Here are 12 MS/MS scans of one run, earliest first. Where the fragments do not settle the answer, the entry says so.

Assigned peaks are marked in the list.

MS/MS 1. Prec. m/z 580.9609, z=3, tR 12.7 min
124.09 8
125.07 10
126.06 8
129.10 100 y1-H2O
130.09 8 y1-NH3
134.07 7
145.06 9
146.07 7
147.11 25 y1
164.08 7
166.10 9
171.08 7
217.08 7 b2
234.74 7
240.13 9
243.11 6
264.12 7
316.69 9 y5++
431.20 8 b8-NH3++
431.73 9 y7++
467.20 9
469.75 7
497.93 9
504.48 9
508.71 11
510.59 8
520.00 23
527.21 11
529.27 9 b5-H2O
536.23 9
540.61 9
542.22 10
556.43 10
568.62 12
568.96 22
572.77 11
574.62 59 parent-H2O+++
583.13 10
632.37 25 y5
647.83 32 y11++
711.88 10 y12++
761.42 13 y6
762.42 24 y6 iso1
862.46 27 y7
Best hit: ESTKTETTTEIRSEK selected as M+1 (very strong, 99%)

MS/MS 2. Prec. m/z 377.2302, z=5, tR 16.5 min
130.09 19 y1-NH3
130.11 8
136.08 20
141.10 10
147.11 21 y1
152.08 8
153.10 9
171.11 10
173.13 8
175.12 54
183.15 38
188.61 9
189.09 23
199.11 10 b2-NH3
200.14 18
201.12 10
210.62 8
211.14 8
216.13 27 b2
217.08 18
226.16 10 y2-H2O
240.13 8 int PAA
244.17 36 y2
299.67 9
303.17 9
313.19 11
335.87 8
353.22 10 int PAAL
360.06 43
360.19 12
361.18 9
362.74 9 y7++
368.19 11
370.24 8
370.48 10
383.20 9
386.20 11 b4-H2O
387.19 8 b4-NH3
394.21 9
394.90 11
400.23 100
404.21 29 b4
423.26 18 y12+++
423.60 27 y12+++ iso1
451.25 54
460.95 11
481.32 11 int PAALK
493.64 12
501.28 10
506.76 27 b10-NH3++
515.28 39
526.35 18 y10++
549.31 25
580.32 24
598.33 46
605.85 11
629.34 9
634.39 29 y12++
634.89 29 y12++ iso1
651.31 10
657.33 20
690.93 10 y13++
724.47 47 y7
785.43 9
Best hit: KSSTPLSEAKKPAALKPK selected as M+1 (very strong, 99%)

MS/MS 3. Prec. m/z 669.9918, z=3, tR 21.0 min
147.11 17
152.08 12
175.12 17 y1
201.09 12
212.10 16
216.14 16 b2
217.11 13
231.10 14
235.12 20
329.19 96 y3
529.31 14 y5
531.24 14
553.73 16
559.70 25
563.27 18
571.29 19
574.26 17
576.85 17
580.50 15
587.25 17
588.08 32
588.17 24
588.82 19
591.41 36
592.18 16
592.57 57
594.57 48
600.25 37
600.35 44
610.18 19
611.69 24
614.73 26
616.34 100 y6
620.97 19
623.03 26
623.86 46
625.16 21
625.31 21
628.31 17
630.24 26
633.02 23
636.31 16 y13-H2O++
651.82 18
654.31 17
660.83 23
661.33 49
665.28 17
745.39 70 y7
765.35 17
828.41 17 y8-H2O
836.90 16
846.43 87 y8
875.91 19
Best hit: SKM(ox)QQVGGNSQTESSLPGR selected as M+1 (strong, 85%) / none of these (very weak, 15%)

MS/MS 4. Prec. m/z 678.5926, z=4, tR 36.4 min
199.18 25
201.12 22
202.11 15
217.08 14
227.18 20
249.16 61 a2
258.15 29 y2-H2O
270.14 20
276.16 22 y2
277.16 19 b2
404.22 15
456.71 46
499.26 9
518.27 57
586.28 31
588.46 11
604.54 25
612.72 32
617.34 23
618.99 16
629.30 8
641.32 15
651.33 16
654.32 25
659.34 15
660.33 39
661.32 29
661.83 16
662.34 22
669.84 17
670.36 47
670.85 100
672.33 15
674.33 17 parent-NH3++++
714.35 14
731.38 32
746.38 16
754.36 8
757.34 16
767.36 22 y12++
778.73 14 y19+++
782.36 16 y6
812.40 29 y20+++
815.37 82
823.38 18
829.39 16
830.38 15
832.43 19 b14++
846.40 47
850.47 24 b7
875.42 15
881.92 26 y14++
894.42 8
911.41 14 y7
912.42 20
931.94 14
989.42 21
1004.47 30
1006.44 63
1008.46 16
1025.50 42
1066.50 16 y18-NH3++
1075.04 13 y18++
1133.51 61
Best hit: YITK(cam)SVTVTQKVEEHEETFEEK (very weak, 35%) / none of these (moderate, 65%)

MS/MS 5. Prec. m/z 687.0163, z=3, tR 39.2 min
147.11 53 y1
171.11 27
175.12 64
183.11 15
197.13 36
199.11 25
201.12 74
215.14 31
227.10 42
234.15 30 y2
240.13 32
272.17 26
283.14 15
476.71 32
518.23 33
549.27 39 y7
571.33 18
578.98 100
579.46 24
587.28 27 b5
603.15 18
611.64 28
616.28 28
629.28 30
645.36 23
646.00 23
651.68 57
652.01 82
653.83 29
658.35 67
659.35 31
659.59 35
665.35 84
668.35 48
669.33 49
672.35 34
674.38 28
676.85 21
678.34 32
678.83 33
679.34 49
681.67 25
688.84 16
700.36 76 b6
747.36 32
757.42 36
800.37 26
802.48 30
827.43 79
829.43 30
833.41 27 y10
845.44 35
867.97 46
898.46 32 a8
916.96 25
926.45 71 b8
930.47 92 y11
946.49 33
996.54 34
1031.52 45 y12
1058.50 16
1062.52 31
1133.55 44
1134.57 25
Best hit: RTEEALPEVTPANVSGGGGSK selected as M+3 (strong, 90%)

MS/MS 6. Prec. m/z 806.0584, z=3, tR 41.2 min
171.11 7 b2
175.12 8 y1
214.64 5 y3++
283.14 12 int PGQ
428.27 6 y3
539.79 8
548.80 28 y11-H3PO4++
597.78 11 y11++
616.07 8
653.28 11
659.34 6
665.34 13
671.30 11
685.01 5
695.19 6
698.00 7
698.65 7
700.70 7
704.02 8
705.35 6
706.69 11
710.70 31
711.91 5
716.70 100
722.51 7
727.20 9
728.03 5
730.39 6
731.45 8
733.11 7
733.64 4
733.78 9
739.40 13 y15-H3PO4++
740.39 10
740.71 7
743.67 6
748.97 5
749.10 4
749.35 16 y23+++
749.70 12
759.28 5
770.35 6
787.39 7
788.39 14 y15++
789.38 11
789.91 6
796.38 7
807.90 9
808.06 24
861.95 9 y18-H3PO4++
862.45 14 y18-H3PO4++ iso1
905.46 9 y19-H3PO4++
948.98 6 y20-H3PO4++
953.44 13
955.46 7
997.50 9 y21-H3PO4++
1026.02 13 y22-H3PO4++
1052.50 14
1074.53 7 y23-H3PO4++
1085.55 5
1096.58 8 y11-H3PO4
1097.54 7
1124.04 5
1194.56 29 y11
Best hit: VAPGPSSGSTPGQVPGSSALSS(ph)PRR (weak, 60%) / VAPGPSSGSTPGQVPGSSALS(ph)SPRR (very weak, 10%) / VAPGPSSGSTPGQVPGSS(ph)ALSSPRR (very weak, 10%) / VAPGPSSGSTPGQVPGS(ph)SALSSPRR (very weak, 10%) / none of these (very weak, 10%)
Same sequence; the site is what is uncertain.

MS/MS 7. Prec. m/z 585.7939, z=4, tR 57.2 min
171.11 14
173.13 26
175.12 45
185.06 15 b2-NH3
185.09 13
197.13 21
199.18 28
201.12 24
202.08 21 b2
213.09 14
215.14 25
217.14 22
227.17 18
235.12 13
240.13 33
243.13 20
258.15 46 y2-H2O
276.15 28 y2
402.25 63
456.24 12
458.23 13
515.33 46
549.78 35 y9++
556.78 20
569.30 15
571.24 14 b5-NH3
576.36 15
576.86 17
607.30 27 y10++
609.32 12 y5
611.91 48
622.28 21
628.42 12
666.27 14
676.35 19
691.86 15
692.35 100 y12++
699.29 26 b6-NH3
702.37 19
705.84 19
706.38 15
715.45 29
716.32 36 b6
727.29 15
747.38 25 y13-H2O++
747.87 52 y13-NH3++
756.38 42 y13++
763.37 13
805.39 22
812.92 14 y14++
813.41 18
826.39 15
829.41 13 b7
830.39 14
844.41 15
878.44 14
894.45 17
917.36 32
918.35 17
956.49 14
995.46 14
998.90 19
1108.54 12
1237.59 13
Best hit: SNEKEQLQGLN(deam)DRFAGYIEK (strong, 90%)

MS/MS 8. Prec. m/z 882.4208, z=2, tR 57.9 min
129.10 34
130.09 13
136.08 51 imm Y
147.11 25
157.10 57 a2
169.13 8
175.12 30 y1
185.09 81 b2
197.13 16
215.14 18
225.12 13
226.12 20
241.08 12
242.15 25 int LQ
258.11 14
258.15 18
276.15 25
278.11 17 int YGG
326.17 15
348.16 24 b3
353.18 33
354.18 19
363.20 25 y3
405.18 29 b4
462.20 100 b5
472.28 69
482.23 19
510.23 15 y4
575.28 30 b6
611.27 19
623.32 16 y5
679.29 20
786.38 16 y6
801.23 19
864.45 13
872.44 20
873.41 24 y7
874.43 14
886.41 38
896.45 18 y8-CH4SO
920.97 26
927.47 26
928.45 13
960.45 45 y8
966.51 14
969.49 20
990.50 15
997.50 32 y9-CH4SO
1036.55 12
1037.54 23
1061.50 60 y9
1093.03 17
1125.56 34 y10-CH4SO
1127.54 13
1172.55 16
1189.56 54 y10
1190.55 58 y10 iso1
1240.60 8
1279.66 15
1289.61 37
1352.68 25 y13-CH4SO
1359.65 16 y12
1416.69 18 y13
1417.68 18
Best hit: (+26)-SAYGGLQTSSYLM(ox)STR (strong, 90%)

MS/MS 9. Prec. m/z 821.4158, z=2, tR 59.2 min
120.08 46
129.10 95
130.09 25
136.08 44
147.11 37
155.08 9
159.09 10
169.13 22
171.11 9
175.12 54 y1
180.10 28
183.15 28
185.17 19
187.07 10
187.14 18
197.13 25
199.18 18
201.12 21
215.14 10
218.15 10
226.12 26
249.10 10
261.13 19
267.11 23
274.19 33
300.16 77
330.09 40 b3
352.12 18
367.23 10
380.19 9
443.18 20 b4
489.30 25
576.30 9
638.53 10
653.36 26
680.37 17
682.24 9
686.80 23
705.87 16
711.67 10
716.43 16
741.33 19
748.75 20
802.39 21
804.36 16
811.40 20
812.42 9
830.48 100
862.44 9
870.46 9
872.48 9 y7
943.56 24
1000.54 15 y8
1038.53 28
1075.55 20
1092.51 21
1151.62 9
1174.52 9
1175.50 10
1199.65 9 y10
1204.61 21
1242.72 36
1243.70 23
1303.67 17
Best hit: (fo)-EDGLAQQQTQLNLR (weak, 40%) / none of these (weak, 60%)

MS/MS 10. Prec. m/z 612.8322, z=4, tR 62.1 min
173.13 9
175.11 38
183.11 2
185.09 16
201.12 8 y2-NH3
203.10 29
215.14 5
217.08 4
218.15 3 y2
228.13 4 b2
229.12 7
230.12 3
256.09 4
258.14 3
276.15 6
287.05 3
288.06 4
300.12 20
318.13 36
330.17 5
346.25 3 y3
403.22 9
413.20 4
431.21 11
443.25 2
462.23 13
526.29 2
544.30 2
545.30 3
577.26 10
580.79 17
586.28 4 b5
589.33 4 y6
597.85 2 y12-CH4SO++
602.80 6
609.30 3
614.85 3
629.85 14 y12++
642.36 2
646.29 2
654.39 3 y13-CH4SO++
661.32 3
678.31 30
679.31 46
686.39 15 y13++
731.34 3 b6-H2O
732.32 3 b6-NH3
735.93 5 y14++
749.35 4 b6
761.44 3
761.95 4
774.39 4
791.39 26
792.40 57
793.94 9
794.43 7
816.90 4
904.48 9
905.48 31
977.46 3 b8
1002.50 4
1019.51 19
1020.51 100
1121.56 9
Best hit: INTQEYLDVLGRPM(ox)VLAGDKAK selected as M+1 (strong, 90%)

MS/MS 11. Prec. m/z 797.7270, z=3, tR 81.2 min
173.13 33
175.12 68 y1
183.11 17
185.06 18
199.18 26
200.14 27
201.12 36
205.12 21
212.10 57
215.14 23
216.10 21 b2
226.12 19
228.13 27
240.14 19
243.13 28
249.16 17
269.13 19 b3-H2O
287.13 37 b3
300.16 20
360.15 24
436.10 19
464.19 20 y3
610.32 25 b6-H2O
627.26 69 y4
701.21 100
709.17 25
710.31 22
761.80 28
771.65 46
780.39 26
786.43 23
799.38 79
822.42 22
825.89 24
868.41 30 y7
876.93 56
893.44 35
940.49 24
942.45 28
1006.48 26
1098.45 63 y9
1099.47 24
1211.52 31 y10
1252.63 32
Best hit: SQAVLEIPNVQLDDAGIYEC(cam)R selected as M+1 (weak, 55%) / SQAVLEIPN(deam)VQLDDAGIYEC(cam)R (very weak, 30%) / SQAVLEIPNVQ(deam)LDDAGIYEC(cam)R (very weak, 5%)
Either deamidation, or the instrument picked a heavier isotope.

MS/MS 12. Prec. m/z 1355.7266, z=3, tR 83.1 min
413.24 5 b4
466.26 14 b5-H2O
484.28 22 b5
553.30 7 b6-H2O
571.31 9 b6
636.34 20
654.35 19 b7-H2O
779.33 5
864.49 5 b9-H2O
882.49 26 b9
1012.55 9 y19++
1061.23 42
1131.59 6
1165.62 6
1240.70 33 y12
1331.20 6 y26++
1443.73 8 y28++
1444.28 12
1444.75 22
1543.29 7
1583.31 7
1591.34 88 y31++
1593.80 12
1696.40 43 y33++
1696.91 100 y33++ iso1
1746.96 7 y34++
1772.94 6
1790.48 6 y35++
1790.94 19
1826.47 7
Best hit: TPTLASTPIPPTPQAPSPAVDAEIRAQDAPLSLLQTQGGR selected as M+2 (weak, 60%) / none of these (weak, 40%)

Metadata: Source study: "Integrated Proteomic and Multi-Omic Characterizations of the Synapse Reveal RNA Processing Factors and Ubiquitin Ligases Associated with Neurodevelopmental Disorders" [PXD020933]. Species in the dataset: Homo sapiens and Mus musculus. Recorded for this sample: strain: hiPSC-derived induced neurons; material: induced neurons; time: 3 weeks; extract: postsynaptic density fraction. Enzyme used for proteolysis: trypsin. Tandem mass spectra were obtained on Q Exactive by means of HCD fragmentation.